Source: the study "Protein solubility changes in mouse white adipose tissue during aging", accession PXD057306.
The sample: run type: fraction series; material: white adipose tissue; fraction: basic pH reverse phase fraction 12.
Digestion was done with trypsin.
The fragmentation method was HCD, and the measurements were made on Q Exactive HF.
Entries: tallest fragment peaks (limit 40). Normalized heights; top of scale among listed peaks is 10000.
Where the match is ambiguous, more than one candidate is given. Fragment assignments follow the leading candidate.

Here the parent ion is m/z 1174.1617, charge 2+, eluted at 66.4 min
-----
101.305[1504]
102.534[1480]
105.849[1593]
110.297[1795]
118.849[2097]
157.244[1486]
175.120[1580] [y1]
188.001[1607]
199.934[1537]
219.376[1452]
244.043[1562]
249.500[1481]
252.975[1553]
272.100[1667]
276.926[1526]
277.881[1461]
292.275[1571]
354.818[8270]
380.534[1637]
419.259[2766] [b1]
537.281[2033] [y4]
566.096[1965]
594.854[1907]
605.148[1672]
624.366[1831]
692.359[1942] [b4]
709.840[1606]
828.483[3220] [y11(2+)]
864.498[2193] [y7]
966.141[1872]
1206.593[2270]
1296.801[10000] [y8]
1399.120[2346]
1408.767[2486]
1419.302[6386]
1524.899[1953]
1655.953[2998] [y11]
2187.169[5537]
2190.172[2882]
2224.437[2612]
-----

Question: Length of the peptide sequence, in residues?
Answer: The peptide has 15 residues.

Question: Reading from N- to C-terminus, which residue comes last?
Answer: Arginine, i.e. R.

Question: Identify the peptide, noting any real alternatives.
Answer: (tmtpro)-NASDMIDK(tmtpro)LTLTFNR
How sure: confident, 99%

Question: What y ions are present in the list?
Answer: y1, y4, y7, y8 and y11.

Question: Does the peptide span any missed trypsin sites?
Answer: 1 found, after K8.

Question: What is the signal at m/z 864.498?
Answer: For m/z 864.498, the assignment is y7: the last 7 residues (LTLTFNR), charge 1+.

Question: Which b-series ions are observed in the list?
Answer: b1 and b4.